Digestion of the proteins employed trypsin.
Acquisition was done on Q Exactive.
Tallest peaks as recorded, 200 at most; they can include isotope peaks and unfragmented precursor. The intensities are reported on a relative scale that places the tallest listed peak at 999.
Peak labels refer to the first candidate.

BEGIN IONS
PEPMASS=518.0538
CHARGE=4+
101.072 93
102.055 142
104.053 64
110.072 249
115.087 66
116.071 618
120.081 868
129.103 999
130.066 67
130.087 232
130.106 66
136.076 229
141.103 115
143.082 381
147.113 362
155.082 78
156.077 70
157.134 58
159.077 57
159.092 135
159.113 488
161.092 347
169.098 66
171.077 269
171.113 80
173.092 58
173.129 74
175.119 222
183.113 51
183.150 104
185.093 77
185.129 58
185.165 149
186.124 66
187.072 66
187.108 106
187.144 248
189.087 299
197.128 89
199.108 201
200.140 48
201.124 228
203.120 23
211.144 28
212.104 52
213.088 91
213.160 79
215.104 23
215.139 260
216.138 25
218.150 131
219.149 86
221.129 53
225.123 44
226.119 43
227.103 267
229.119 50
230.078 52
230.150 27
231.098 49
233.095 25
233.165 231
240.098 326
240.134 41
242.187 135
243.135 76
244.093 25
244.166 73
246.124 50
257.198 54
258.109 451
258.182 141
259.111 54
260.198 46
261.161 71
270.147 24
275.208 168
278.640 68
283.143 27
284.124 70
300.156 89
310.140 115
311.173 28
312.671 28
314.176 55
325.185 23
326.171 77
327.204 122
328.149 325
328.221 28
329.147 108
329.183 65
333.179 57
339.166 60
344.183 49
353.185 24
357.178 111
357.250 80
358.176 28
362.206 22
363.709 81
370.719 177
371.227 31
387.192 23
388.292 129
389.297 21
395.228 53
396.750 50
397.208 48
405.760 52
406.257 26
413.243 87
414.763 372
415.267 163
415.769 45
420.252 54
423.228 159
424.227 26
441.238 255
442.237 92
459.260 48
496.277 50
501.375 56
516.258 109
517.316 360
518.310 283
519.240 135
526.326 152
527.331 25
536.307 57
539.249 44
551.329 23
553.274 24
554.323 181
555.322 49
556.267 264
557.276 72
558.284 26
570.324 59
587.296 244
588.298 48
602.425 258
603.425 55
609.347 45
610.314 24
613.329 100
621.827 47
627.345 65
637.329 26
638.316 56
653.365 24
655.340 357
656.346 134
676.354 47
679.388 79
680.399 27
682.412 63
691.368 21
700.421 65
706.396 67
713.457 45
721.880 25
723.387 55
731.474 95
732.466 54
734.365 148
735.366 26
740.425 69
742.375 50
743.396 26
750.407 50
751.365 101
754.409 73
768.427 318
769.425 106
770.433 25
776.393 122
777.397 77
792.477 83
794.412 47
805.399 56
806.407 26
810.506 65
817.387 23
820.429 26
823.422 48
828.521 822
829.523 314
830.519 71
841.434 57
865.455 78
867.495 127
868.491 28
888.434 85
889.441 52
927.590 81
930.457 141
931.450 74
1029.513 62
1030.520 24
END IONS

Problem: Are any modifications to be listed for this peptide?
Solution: No, nothing to report.

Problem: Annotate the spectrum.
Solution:
147.113	y1
275.208	y2
388.292	y3
501.375	y4
602.425	y5
731.474	y6
828.521	y7
414.763	y7++
927.590	y8
189.087	b2
930.457	b9
1029.513	b10
129.103	y1-H2O
130.087	y1-NH3
257.198	y2-H2O
258.182	y2-NH3
713.457	y6-H2O
810.506	y7-H2O
405.760	y7-H2O++
171.077	b2-H2O
258.109	b3-H2O
357.178	b4-H2O
776.393	b15-NH3++
161.092	a2
310.140	internal PET-H2O
326.171	internal VPE
327.204	internal PTK
328.149	internal PET
328.221	internal TLL
329.147	internal NDV
344.183	internal ETL
441.238	internal PETL
554.323	internal PETLL
655.340	internal PTKNDV
682.412	internal PETLLK
102.055	imm(E)
130.106	y1-H2O iso1
259.111	b3-H2O iso1
389.297	y3 iso1
415.267	y7++ iso1
415.769	y7++ iso2
442.237	internal PETL iso1
555.322	internal PETLL iso1
603.425	y5 iso1
656.346	internal PTKNDV iso1
829.523	y7 iso1
830.519	y7 iso2
1030.520	b10 iso1

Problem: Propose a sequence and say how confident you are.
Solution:
#1 STSVPTKNDVLVPETLLKK | 0.99

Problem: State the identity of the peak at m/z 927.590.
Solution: The identity of the m/z 927.590 peak is y8: the last 8 residues (VPETLLKK), charge 1+.